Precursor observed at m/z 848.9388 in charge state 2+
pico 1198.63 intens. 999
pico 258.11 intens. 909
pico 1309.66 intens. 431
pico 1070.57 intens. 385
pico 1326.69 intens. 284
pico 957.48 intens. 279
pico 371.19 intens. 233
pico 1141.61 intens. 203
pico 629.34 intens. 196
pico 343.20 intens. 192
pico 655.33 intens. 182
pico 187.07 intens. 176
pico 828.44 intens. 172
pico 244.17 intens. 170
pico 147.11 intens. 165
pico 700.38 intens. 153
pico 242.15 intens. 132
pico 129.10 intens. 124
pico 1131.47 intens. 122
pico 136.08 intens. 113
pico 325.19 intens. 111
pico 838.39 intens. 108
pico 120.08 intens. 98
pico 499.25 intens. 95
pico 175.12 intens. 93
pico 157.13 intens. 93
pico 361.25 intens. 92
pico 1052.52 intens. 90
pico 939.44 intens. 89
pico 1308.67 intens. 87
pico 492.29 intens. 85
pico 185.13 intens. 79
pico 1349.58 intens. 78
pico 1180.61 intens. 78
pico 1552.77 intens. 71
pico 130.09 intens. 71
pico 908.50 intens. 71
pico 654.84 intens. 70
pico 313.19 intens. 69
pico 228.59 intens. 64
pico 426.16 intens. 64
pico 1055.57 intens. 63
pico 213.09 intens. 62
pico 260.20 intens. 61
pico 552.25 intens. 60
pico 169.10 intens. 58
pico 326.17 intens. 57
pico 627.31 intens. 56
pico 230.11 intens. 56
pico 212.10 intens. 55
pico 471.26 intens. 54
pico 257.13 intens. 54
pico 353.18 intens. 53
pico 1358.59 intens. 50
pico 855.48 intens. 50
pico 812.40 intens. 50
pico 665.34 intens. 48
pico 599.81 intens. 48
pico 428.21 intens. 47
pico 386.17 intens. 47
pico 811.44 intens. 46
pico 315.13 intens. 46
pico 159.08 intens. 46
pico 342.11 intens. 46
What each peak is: 147.11 is y_1 +K; 260.20 is y_2 +L; 361.25 is y_3 +T; 492.29 is y_4 +M; 629.34 is y_5 +H; 700.38 is y_6 +A; 828.44 is y_7 +Q; 957.48 is y_8 +E; 1070.57 is y_9 +L; 1141.61 is y_10 +A; 1198.63 is y_11 +G; 599.81 is y_11^2; 1326.69 is y_12 +Q; 187.07 is b_2 +AD; 258.11 is b_3 +A; 371.19 is b_4 +L; 499.25 is b_5 +Q; 627.31 is b_7 +GA; 129.10 is y_1-H2O; 130.09 is y_1-NH3; 1180.61 is y_11-H2O; 1308.67 is y_12-H2O; 1309.66 is y_12-NH3; 654.84 is y_12-H2O^2; 655.33 is y_12-NH3^2; 353.18 is b_4-H2O; 159.08 is a_2; 230.11 is a_3; 343.20 is a_4; 157.13 is int AL-CO; 185.13 is int AL; 242.15 is int LQ; 257.13 is int QGA; 313.19 is int ALQ; 428.21 is int DALQ
Shortlist:
  ADALQGALEQAHMTLK [99%]
Molecular formula: C72H121N21O24S; Theoretical neutral mass: 1695.8614 Da; Matched intensity: 75%; Backbone bonds with an ion: 14 of 15; Protein: Centrosome-associated protein CEP250 (CEP250, Q9BV73); Species: Homo sapiens; Measured neutral mass: 1695.863 Da

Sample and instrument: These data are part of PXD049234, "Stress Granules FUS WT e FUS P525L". Sample organism: Homo sapiens. Conditions of this sample: material: stress granule immunoprecipitate; genotype: FUS wild type; treatment: anti-GFP pull-down (GFP-G3BP1); stress: sodium arsenite 0.5 mM. Proteolysis was carried out with trypsin. Spectra from Orbitrap Exploris 480, fragmentation method HCD.